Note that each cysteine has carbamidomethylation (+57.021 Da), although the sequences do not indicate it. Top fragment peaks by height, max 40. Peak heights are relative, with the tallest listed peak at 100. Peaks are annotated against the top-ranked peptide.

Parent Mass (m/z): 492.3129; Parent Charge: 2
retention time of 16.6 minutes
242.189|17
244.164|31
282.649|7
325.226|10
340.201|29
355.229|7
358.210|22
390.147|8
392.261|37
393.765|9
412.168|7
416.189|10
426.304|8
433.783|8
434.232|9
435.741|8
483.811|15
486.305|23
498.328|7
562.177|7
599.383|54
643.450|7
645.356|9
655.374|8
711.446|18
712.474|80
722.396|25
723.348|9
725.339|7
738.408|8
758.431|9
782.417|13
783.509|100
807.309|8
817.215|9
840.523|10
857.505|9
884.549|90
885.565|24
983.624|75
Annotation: 244.164 -> y2, 358.210 -> y3, 486.305 -> y4, 599.383 -> y5, 712.474 -> y6, 783.509 -> y7, 392.261 -> y7++, 884.549 -> y8, 498.328 -> b5, 340.201 -> y3-H2O, 433.783 -> y8-H2O++, 483.811 -> prec-NH3++, 983.624 -> prec
Sequence: VTAILKNPK
Estimated probability: 99%
Elemental formula: C45H82N12O12; Calculated mass: 982.6175 Da; Share of listed intensity explained: 67%; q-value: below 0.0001; Neutral mass: 982.611 Da

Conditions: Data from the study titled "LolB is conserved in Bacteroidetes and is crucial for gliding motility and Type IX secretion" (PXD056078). organism=Flavobacterium johnsoniae. The protease here was trypsin. Spectrometer: timsTOF Pro.